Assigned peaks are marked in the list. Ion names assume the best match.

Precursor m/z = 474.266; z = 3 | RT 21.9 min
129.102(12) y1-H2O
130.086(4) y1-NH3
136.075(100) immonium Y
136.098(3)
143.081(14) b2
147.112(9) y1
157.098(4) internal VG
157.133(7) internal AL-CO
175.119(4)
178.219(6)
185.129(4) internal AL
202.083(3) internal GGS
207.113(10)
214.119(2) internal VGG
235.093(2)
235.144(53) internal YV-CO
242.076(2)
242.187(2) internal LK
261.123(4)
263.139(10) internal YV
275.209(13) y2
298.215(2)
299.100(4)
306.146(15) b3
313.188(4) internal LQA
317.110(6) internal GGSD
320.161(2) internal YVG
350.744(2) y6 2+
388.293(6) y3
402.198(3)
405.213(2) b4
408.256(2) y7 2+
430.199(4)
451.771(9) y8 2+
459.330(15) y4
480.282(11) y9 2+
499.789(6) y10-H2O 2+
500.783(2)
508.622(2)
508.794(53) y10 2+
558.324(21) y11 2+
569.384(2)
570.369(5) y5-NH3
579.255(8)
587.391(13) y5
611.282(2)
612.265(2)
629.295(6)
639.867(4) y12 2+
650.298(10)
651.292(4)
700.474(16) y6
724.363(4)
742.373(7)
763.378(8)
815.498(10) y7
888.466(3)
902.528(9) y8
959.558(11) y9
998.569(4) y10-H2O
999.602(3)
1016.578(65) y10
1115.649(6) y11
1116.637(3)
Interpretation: AAYVGGSDLQALKK (99%)
PTMs: none; Cleavages seen: 12 of 13; Measured neutral mass: 1419.776 Da

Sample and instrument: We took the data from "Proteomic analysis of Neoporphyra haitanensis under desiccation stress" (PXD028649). Source species: Pyropia haitanensis. Sample conditions: material: thalli; treatment: hydrated (control). Digestion protease: trypsin. Instrument: Orbitrap Fusion Lumos; fragmentation: HCD.